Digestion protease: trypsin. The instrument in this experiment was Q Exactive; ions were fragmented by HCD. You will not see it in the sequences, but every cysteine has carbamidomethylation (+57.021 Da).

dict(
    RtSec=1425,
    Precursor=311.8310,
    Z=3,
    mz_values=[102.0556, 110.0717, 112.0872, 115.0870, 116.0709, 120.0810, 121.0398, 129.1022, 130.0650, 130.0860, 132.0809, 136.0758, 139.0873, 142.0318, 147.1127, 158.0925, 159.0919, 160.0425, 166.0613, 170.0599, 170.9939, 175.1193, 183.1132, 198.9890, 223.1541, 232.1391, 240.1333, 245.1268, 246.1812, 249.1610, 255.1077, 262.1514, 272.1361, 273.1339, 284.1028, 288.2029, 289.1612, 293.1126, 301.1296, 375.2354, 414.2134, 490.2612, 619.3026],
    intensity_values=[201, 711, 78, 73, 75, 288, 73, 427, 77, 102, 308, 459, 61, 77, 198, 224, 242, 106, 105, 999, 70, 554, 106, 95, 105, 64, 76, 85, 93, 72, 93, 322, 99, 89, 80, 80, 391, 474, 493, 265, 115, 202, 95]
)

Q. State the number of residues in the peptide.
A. Peptide length = 7 residues.

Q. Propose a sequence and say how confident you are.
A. WKEDLSR - 0.98

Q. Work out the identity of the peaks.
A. 102.0556 (imm(E)), 112.0872 (imm(R-NH3)), 158.0925 (b2^2), 159.0919 (imm(W)), 175.1193 (y1), 245.1268 (y2-NH3), 262.1514 (y2), 375.2354 (y3), 490.2612 (y4), 619.3026 (y5)

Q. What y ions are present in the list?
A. y1, y2, y3, y4 and y5.

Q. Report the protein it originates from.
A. Ribosome biogenesis protein BMS1 homolog (BMS1, Q14692), residues 667 to 673.